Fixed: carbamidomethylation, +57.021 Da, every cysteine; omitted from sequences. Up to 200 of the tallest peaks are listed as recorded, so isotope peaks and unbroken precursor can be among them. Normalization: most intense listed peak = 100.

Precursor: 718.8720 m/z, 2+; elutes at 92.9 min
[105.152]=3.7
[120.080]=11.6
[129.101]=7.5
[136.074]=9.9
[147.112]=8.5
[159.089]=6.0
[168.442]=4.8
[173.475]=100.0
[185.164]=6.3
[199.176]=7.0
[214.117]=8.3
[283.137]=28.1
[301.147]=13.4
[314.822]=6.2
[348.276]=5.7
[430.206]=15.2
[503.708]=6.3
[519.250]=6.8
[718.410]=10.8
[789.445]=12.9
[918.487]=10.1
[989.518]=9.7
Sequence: (carb)-GLSFAEASASNLVK
Confidence in the match: 0.40
Neutral mass: 1435.729 Da
Peak annotations:
147.112: y1
789.445: y8
918.487: y9
989.518: y10
214.117: b2
301.147: b3
519.250: b5
129.101: y1-H2O
283.137: b3-H2O
430.206: b4-H2O
120.080: Imm-F

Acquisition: Material from Labeo rohita was analysed. Recorded for this sample: material: intestine tissue; treatment: vehicle (PBS injection); time: 48 hours post infection. Protease used: trypsin. Fragmentation: HCD; instrument: Orbitrap Fusion.